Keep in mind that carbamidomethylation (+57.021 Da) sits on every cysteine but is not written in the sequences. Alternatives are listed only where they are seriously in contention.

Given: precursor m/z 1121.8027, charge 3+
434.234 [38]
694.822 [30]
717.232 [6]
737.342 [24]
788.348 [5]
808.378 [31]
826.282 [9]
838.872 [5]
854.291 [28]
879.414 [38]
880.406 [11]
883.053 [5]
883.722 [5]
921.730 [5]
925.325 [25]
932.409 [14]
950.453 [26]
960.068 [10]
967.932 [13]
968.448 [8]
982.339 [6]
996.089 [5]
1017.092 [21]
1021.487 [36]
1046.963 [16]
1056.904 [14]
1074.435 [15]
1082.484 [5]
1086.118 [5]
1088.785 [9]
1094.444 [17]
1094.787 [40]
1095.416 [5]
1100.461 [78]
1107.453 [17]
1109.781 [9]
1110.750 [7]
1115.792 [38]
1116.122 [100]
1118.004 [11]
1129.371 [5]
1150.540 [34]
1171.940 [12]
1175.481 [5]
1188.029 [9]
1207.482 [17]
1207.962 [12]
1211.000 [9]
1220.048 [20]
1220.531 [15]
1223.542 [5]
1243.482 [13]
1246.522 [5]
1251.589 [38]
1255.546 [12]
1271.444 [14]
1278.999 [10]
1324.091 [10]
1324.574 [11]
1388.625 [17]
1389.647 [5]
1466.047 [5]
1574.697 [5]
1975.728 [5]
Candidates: {"AAGDGDDDHAGM(ox)AAGTASTTGEHTEAAAATSDSTAR": "99%"}
Formula: C129H203N43O61S; Calculated mass: 3362.3825 Da; Intensity explained: 75%; Bonds covered: 20 of 35; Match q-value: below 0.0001; Protein's organism: Amycolatopsis mediterranei; Measured neutral mass: 3362.386 Da
Peaks accounted for:
- y(4), 434.23
- y(7), 737.34
- y(8), 808.38
- y(9), 879.41
- y(10), 950.45
- y(11), 1021.49
- y(12), 1150.54
- y(13), 1251.59
- y(14), 1388.63
- y(14)^2, 694.82
- y(16), 1574.70
- y(19)^2, 932.41
- y(20)^2, 967.93
- y(22)^2, 1046.96
- y(23)^2, 1082.48
- y(24)^2, 1118.00
- y(26)^2, 1220.05
- y(27)^2, 1255.55
- y(28)^2, 1324.09
- y(34)^3, 1074.44
- b(8), 717.23
- b(9), 854.29
- b(10), 925.33
- b(11), 982.34
- b(12), 1129.37
- b(14), 1271.44
- b(22), 1975.73
- b(23)^2, 1056.90
- b(24)^2, 1107.45
- b(25)^2, 1171.94
- b(26)^2, 1207.48
- y(18)-17^2, 880.41
- y(26)-64^2, 1188.03
- precursor-64^3, 1100.46
- precursor-18^3, 1115.79
- precursor-17^3, 1116.12

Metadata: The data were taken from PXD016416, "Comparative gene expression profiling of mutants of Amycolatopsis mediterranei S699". This one is from Amycolatopsis mediterranei S699. Conditions of this sample: material: cells. Digestion: trypsin. Mass spectrometer used: Q Exactive.